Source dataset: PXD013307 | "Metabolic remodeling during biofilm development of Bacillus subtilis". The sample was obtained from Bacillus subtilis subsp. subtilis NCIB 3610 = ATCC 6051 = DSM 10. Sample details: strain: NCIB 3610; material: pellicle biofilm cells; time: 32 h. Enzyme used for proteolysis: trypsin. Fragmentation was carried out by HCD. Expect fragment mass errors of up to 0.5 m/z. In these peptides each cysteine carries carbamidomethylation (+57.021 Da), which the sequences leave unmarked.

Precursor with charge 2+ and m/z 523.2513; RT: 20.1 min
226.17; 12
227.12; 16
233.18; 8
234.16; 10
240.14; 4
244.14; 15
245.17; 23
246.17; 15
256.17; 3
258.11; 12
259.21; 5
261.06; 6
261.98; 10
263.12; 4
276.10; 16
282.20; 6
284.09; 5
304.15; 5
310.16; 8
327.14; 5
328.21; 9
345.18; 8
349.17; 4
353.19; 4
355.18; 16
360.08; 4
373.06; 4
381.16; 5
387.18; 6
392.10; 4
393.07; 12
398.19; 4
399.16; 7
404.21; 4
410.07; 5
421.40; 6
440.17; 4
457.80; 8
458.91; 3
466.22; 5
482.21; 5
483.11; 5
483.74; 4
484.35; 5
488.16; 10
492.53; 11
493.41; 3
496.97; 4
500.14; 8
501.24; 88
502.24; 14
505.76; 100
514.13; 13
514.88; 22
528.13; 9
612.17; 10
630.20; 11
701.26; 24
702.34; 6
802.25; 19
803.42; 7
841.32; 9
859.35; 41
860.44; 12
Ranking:
#1 WGTAEPQEK (99%)
PTMs: none; Theoretical neutral mass: 1044.4876 Da; Precursor neutral mass: 1044.488 Da; Residues whose order the peaks leave open: E8-K9
Peak assignments:
- 244.14: b2
- 258.11: y2-H2O
- 276.10: y2
- 327.14: b3-H2O
- 345.18: b3
- 387.18: y3-NH3
- 398.19: b4-H2O
- 404.21: y3
- 501.24: y4
- 502.24: y4 M+1
- 514.13: parent-H2O²⁺
- 630.20: y5
- 701.26: y6
- 702.34: y6 M+1
- 802.25: y7
- 803.42: y7 M+1
- 841.32: y8-H2O
- 859.35: y8
- 860.44: y8 M+1